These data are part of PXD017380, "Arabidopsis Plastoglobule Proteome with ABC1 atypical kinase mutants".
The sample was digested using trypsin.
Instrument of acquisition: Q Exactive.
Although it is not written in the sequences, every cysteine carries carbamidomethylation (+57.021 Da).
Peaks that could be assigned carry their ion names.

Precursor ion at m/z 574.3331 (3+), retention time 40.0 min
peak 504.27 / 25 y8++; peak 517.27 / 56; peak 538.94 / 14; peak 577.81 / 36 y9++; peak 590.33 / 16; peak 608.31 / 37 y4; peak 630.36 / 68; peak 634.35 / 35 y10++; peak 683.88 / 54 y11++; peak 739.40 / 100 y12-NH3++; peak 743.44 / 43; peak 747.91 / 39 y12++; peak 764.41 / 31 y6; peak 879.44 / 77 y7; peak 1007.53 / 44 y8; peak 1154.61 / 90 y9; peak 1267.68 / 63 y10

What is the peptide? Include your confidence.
{"LIQVLFKDGVFQWK": "99%"}